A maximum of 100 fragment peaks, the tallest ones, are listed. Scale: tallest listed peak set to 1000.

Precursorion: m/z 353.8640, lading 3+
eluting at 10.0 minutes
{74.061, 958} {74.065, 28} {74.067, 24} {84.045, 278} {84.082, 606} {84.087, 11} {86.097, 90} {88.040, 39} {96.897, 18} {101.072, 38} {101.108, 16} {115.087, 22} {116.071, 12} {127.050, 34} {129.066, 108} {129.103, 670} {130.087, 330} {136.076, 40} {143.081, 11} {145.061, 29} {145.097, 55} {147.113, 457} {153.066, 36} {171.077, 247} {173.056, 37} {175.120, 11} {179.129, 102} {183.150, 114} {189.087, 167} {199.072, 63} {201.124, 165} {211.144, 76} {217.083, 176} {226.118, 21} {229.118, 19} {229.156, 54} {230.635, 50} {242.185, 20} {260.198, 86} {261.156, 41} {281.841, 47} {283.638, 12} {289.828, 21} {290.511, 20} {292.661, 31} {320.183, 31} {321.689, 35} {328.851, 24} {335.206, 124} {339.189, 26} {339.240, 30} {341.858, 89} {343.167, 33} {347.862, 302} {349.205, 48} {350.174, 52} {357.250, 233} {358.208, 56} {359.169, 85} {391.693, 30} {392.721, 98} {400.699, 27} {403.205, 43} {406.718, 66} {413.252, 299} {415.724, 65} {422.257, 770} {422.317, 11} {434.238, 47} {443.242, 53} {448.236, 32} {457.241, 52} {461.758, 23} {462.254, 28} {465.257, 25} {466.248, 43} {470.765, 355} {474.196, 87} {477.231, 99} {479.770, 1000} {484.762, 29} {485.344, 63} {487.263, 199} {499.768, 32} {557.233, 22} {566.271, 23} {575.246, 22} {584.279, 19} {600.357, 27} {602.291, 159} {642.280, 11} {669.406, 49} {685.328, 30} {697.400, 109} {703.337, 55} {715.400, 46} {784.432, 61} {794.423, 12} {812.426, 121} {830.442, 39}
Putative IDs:
1. TDSRDKPLK (99%)
Theoretical neutral mass: 1058.5720 Da; Mass error: -1.7 ppm; Explained intensity: 70%; Cleavages seen: 6 of 8; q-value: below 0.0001; Protein: Peptidyl-prolyl cis-trans isomerase B (Ppib, P24369); Measured neutral mass: 1058.570 Da
Peak assignments:
- y1, 147.113
- y1 2+, 74.061
- y2, 260.198
- y3, 357.250
- y3 2+, 179.129
- y4, 485.344
- y7 2+, 422.257
- y7 3+, 281.841
- y8 2+, 479.770
- y8 3+, 320.183
- b2, 217.083
- b5, 575.246
- b6, 703.337
- b7 2+, 400.699
- b8 2+, 457.241
- y1-H2O, 129.103
- y1-NH3, 130.087
- y2-H2O, 242.185
- y3-H2O, 339.240
- y7-H2O 2+, 413.252
- y8-H2O 2+, 470.765
- b2-H2O, 199.072
- b5-H2O, 557.233
- b6-H2O, 685.328
- b6-H2O 2+, 343.167
- b7-H2O 2+, 391.693
- b8-H2O 2+, 448.236
- a2, 189.087
- precursor-H2O 3+, 347.862
- PL-CO internal, 183.150
- PL internal, 211.144
- DSR internal, 359.169
- DSRD internal, 474.196
- SRDK internal, 487.263
- K-NH3 immonium, 84.082
- L/I immonium, 86.097
- D immonium, 88.040
- K immonium, 101.108

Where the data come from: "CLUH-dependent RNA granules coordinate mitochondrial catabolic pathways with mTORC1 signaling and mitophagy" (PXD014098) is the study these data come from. This one is from Mus musculus. Recorded for this sample: material: primary hepatocytes; genotype: liver-specific Cluh knockout. The digest was prepared with trypsin. Spectra were recorded on Q Exactive using HCD fragmentation.